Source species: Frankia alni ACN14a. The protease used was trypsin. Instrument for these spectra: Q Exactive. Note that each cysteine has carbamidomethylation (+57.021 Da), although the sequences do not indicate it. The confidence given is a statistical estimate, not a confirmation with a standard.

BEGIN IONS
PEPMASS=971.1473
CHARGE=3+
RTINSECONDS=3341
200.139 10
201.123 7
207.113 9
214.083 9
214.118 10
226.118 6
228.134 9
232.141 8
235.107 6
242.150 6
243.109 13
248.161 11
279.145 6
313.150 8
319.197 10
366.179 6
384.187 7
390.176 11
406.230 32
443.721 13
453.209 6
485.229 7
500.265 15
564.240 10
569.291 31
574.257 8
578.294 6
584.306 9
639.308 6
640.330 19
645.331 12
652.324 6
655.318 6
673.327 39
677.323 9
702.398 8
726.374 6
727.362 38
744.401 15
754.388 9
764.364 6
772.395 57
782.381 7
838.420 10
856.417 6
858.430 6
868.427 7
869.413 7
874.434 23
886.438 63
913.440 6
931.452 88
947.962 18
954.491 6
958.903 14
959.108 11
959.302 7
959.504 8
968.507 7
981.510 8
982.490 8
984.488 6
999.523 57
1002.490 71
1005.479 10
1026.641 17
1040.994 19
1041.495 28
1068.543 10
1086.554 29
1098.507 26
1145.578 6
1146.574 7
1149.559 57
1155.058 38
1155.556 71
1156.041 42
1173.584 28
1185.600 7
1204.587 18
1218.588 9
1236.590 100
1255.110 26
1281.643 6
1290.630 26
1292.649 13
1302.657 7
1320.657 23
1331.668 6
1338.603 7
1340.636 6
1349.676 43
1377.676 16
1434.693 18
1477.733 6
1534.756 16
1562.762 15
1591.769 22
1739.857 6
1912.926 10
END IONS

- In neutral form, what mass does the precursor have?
  2910.420 Da, i.e. (m/z − 1.00728) × 3.

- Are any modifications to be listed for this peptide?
  No, nothing to report.

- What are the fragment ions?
  y2+: 248.161
y3+: 319.197
y4+: 406.230
y5+: 569.291
y6+: 640.330
y7+: 727.362
y8+: 874.434
y9+: 931.452
y10+: 1002.490
y11+: 1149.559
y12+: 1236.590
y13+: 1349.676
y14+: 1477.733
y15+: 1534.756
y16+: 1591.769
y18++: 913.440
b6+: 574.257
b7+: 673.327
b8+: 772.395
b9+: 886.438
b9++: 443.721
b10+: 999.523
b10++: 500.265
b11+: 1086.554
b12+: 1173.584
b13+: 1320.657
b14+: 1377.676
b15+: 1434.693
b16+: 1562.762
b17++: 838.420
y8-H2O+: 856.417
y10-H2O+: 984.488
y12-H2O+: 1218.588
y13-H2O+: 1331.668
y24-NH3++: 1204.587
b7-H2O+: 655.318
b8-H2O+: 754.388
b9-H2O+: 868.427
b9-NH3+: 869.413
b10-H2O+: 981.510
b10-NH3+: 982.490
b11-H2O+: 1068.543
b12-H2O++: 578.294
b13-NH3++: 652.324
a7+: 645.331
a8+: 744.401
int NI-CO: 200.139
int IS: 201.123
int SF-CO: 207.113
int VN: 214.118
int NI: 228.134
int SF: 235.107
int QL: 242.150
int GGQ: 243.109
int FGGQ: 390.176

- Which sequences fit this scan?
  ERGSGSVVNISSFGGQLSFAGFSAYSATK
Certainty: high, 99%

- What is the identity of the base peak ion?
  You are looking at y12+ at m/z 1236.590, which corresponds to the last 12 residues (SFAGFSAYSATK), charge 1+.

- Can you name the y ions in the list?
  y2, y3, y4, y5, y6, y7, y8, y9, y10, y11, y12, y13, y14, y15, y16 and y18.